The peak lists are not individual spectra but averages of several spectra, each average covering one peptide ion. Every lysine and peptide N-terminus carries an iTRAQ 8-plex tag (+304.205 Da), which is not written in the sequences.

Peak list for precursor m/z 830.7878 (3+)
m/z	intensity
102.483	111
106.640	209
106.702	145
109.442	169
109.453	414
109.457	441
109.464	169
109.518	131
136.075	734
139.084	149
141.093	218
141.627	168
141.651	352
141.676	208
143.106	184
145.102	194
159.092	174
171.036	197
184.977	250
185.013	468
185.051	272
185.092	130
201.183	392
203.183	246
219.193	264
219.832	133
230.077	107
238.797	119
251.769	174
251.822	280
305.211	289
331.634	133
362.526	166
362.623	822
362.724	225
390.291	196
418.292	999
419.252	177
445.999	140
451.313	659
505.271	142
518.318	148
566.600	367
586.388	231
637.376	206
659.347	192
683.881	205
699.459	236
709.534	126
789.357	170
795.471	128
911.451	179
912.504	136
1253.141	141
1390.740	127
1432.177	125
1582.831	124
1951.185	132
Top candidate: IPALYQTDPSGTFSAWK
Assignment confidence: 90%
Modifications: only the fixed ones; Elemental formula: C102[13C]14H176N26[15N]2O32; Share of listed intensity explained: 28%; Bond coverage: 7 of 16; Protein's organism: Arabidopsis thaliana; Order taken from the database: P2-A3, Y5-S10, G11-F13, S14-A15
Identified fragments:
- 136.075: immonium Y
- 159.092: immonium W
- 305.211: tag ion
- 390.291: a1
- 418.292: b1
- 451.313: y1
- 586.388: b3
- 637.376: y2
- 699.459: b4
- 795.471: y4
- 1390.740: b10

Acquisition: organism=Arabidopsis thaliana. For these spectra the fragmentation method was HCD.